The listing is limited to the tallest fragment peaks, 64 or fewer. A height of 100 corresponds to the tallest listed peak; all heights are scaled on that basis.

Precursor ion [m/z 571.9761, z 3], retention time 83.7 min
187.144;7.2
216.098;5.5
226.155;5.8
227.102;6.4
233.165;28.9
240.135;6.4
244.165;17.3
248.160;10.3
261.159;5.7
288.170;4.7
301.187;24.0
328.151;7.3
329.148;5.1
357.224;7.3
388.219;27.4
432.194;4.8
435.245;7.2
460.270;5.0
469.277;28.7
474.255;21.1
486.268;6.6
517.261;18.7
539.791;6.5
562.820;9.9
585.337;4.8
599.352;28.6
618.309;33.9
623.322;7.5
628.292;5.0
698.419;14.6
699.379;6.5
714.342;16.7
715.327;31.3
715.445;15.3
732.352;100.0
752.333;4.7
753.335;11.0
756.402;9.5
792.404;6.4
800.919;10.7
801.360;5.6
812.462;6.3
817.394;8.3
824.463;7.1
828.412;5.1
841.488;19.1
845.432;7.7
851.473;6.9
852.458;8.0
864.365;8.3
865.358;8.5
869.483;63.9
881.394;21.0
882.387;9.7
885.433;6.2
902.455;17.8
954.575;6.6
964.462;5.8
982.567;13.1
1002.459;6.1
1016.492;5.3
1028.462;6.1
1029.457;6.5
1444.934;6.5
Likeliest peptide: ISRIEVNGLNTESGPK (high)
Modifications: none | Formula: C72H124N22O26 | Calculated monoisotopic mass: 1712.9057 Da | Error: +0.4 ppm | Explained intensity: 62% | Backbone bonds with an ion: 12 of 15 | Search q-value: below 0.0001 | From protein: Bacteriochlorophyll a protein (fmoA, Q46393) | Observed mass: 1712.906 Da
Assigned peaks: 244.165 -> y2; 301.187 -> y3; 388.219 -> y4; 517.261 -> y5; 618.309 -> y6; 732.352 -> y7; 845.432 -> y8; 902.455 -> y9; 1016.492 -> y10; 800.919 -> y15 2+; 357.224 -> b3; 599.352 -> b5; 698.419 -> b6; 812.462 -> b7; 869.483 -> b8; 435.245 -> b8 2+; 982.567 -> b9; 226.155 -> y2-H2O; 714.342 -> y7-H2O; 715.327 -> y7-NH3; 828.412 -> y8-NH3; 885.433 -> y9-NH3; 792.404 -> y15-NH3 2+; 851.473 -> b8-H2O; 852.458 -> b8-NH3; 841.488 -> a8; 954.575 -> a9; 216.098 -> NT internal; 486.268 -> SRIE internal

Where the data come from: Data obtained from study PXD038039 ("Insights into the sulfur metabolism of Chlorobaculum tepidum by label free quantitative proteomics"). In terms of species, the sample is from Chlorobaculum tepidum TLS. Sample details: material: whole cell lysate; time: 40 hours post incubation. Protease: trypsin. Ion dissociation was performed by HCD.